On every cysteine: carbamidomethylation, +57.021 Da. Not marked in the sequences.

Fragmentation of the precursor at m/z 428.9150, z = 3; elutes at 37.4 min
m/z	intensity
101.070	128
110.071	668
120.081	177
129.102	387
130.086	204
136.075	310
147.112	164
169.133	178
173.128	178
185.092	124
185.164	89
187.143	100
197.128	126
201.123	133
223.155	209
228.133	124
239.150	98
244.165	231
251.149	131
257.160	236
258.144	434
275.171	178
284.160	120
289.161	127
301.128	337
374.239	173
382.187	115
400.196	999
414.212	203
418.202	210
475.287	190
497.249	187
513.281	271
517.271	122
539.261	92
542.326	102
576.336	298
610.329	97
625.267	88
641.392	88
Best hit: VYHIPVTTVQK (confidence 99%)
Error: -0.5 ppm
Backbone bonds with an ion: 8 of 10
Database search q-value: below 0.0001
Observed mass: 1283.723 Da
Residues the ladder does not order: V1-H3
Peak labels: 101.070 Imm-Q | 110.071 Imm-H | 129.102 y1-H2O | 130.086 y1-NH3 | 136.075 Imm-Y | 147.112 y1 | 169.133 internal PV-CO | 173.128 internal VT-CO | 197.128 internal PV | 201.123 internal VT | 223.155 internal HI-CO | 228.133 internal VQ | 251.149 internal HI | 257.160 y2-H2O | 258.144 y2-NH3 | 275.171 y2 | 301.128 internal YH | 374.239 y3 | 382.187 b3-H2O | 400.196 b3 | 414.212 internal YHI | 475.287 y4 | 513.281 b4 | 576.336 y5 | 610.329 b5

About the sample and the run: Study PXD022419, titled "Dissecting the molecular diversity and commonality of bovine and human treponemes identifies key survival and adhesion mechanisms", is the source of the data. The sample: material: cell pellet. The digest was prepared with trypsin. The instrument was Q Exactive.